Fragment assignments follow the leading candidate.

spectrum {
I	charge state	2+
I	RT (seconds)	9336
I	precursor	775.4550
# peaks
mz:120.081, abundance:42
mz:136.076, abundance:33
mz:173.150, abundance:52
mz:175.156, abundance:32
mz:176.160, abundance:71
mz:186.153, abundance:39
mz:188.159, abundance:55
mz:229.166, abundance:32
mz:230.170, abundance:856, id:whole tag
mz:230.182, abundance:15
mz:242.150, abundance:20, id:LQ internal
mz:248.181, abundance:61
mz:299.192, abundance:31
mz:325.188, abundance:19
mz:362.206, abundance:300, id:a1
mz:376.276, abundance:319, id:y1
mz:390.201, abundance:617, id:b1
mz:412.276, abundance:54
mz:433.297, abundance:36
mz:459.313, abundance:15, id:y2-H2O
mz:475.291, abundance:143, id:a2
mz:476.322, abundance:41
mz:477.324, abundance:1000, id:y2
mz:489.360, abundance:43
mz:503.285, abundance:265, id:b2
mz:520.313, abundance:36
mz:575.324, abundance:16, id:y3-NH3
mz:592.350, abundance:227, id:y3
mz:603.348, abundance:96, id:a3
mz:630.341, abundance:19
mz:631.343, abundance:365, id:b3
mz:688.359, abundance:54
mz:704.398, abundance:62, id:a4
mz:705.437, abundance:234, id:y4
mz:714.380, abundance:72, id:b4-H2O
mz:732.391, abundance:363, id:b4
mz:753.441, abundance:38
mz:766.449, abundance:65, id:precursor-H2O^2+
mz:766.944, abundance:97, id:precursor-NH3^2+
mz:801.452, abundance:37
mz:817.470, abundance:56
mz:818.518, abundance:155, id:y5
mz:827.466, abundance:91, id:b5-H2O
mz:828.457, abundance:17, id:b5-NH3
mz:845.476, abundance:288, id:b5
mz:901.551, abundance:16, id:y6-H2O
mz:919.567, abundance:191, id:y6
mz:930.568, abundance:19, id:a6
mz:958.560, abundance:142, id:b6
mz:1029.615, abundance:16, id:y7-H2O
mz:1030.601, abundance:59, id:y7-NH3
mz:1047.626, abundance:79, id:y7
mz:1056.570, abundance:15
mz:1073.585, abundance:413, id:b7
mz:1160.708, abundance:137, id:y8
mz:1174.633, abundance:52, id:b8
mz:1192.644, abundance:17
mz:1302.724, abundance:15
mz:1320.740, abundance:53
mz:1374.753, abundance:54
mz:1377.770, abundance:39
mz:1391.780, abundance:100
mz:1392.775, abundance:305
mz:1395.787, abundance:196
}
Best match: (tmt)-C(cam)LQTLLDTK(tmt) 99%
PTMs: a TMT 6/10/11-plex tag on the N-terminus, carbamidomethylation on C1 and a TMT 6/10/11-plex tag on K9
Intensity explained: 80%
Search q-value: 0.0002
Protein match: Stalled ribosome sensor GCN1 (GCN1, Q92616)
Residues: 1595-1603
Neutral mass: 1548.895 Da
Order not fixed by the main ion series: none

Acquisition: The sample originates from Homo sapiens. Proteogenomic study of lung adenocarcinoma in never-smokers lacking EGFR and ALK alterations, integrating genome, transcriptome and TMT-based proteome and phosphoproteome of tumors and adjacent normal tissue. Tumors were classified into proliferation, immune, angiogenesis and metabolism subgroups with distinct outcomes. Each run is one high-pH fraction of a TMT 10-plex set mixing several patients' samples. Sample conditions: material: lung tissue; clinical group: never-smoker lung adenocarcinoma without EGFR or ALK alteration; extract: tryptic peptides, high-pH reversed-phase fraction, global proteome; fraction: 16. Digested with trypsin. Instrument = Q Exactive; fragmentation = HCD.